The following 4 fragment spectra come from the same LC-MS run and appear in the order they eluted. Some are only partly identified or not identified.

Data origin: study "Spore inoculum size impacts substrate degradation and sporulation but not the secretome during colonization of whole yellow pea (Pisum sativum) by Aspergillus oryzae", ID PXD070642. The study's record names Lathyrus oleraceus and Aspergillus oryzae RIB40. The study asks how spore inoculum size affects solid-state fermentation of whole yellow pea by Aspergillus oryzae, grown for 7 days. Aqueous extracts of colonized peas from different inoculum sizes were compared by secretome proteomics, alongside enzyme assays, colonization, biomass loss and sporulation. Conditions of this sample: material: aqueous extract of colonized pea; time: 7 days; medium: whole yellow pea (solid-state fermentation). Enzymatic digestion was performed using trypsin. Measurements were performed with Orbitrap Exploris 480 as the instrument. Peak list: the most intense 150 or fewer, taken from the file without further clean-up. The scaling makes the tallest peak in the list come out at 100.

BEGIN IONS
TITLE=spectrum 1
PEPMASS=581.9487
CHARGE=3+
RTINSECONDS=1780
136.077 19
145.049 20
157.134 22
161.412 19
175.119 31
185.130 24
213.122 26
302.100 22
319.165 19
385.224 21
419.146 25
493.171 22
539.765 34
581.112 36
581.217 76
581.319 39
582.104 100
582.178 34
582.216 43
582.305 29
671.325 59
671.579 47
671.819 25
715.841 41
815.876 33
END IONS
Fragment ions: none
First choice: no peptide assigned

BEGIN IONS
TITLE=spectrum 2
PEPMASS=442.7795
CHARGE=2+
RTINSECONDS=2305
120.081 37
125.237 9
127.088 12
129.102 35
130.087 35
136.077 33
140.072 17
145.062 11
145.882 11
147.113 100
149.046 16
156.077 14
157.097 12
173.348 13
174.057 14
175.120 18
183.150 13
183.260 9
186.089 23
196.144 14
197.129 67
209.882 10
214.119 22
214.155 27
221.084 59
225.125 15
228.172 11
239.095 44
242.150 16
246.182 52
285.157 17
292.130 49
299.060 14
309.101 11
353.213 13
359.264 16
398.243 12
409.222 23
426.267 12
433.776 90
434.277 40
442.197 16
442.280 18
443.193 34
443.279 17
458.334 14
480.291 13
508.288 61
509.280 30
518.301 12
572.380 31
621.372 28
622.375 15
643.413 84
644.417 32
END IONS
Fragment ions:
129.102 y1-H2O
130.087 y1-NH3
147.113 y1
186.089 internal AN
214.119 internal NV
214.155 a2
225.125 b2-NH3
228.172 y2-H2O
242.150 b2
246.182 y2
285.157 internal ANV
359.264 y3
398.243 internal LANV
409.222 b4-H2O
433.776 prec-H2O++
434.277 prec-H2O++ 13C
458.334 y4
508.288 b5-H2O
572.380 y5
621.372 b6-H2O
622.375 b6-H2O 13C
643.413 y6
644.417 y6 13C
First choice: QLANVIVK - 95%
Precursor error: -5.3 ppm; Protein match: DNA, SC020 (AO090020000503, Q2U441); Order not shown by the fragments: Q1-L2

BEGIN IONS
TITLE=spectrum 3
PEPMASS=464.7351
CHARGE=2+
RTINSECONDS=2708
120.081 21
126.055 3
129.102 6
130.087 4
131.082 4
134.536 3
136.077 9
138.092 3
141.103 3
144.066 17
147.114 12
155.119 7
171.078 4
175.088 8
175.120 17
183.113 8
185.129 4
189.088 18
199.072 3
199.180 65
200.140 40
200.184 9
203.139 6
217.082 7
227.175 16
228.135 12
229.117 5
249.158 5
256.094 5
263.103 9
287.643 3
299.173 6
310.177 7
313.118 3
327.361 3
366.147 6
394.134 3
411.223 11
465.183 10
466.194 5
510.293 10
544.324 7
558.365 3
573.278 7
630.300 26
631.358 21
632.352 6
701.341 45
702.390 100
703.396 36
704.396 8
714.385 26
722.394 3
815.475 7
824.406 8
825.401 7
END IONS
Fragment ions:
175.120 y1
200.140 a2
228.135 b2
299.173 b3
573.278 y4
630.300 y5
701.341 y6
First choice: NLAGPWDR - 55%
Looks chimeric with: LIASANAIR, charge 2, m/z 464.78; its peaks: b2 227.175, y5 544.324, y6 631.358, y7 702.390, y8 815.475

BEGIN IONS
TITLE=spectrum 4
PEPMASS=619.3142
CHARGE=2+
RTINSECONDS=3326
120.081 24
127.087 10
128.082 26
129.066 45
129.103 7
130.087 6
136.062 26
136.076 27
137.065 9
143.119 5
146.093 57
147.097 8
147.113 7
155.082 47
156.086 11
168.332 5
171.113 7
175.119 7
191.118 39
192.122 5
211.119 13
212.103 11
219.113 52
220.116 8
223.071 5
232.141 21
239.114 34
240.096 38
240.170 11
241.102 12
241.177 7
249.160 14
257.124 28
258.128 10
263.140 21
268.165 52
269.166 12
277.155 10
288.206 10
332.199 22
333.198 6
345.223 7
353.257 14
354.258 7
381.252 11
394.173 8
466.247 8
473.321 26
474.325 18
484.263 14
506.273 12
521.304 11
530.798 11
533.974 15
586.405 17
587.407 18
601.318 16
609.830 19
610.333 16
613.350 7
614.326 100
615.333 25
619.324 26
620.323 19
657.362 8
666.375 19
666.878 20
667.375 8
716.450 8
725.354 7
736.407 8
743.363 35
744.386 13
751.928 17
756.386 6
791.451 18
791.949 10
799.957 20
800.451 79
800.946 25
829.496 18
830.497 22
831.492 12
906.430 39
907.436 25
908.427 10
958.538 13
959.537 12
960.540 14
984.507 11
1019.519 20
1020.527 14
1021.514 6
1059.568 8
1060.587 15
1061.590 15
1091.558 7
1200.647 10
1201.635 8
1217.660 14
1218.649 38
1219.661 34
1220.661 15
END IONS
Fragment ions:
120.081 Imm-F
136.076 Imm-Y
175.119 y1
191.118 a2
192.122 a2 13C
219.113 b2
220.116 b2 13C
232.141 y2
268.165 internal PGL
269.166 internal PGL 13C
332.199 b3
614.326 y6
615.333 y6 13C
725.354 y7-H2O
743.363 y7
906.430 y8
907.436 y8 13C
1019.519 y9
1020.527 y9 13C
First choice: AFLYEPGLDGR - 95%
Precursor error: -0.0 ppm; Protein match: DNA, SC003 (AO090003000972, Q2UK33); Order not shown by the fragments: A1-F2, P6-D9